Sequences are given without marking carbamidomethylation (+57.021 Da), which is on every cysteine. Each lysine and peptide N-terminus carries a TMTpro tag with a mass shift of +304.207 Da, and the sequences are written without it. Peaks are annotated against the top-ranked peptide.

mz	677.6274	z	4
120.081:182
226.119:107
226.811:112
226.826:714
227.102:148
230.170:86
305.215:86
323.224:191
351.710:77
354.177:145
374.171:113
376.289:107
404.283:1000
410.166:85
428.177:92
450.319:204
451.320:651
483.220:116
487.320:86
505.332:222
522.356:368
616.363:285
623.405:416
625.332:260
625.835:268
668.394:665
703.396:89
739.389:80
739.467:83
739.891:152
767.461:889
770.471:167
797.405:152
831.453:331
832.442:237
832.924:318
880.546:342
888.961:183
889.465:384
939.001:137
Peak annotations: 451.320 = y1 +K, 522.356 = y2 +A, 623.405 = y3 +T, 770.471 = y4 +F, 404.283 = b1 +V, 505.332 = b2 +T, 668.394 = b3 +Y, 767.461 = b4 +V, 880.546 = b5 +I, 487.320 = b2-H2O, 376.289 = a1, 739.467 = a4, 226.119 = internal-PQ, 227.102 = internal-PE, 354.177 = internal-PQQ, 374.171 = internal-PEF, 483.220 = internal-PQQE, 120.081 = imm F, 305.215 = intact tag
Peptide call: VTYVIPEFPQQETTFTAK
P(correct): 99%
Theoretical neutral mass: 2706.4766 Da
Backbone bonds with an ion: 9 of 17
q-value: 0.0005
Residues the ladder does not order: P6-T14

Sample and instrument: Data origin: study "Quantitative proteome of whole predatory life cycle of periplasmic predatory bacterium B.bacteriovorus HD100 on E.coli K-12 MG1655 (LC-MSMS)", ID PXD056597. Species of origin: Bdellovibrio bacteriovorus HD100. Recorded for this sample: strain: HD100 and K-12 MG1655; material: cell pellet; genotype: wild type; medium: Ca/HEPES buffer. The digestion used trypsin. These spectra were measured on Orbitrap Fusion Lumos.